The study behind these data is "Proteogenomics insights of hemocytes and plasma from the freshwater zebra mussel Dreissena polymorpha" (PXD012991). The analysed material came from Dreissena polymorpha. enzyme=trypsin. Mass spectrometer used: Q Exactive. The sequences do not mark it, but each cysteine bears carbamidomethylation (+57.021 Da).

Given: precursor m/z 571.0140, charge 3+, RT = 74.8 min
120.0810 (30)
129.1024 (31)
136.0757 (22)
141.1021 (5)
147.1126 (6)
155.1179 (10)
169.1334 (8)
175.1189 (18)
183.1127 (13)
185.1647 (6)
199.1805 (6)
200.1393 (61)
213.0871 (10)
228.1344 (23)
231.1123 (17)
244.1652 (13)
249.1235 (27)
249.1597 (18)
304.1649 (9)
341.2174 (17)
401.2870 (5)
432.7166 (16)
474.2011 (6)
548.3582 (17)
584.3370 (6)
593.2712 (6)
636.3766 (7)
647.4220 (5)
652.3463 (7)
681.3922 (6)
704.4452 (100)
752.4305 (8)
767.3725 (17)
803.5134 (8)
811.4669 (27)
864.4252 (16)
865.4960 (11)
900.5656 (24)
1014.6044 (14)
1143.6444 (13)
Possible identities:
1. NLLVKENPVGVFLIR	99%
Modifications: none | Molecular formula: C80H135N21O20 | Calculated mass: 1710.0192 Da | Intensity explained: 57% | Backbone bonds with an ion: 12 of 14 | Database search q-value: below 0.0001 | Protein's organism: Dreissena polymorpha | Neutral mass: 1710.020 Da | Order not fixed by the main ion series: N1-L2
Explained peaks: y1 175.1189, y3 401.2870, y4 548.3582, y5 647.4220, y6 704.4452, y7 803.5134, y8 900.5656, y9 1014.6044, y10 1143.6444, y11 2+ 636.3766, b2 228.1344, b3 341.2174, b7 811.4669, a2 200.1393, internal-GVF 304.1649, imm. F 120.0810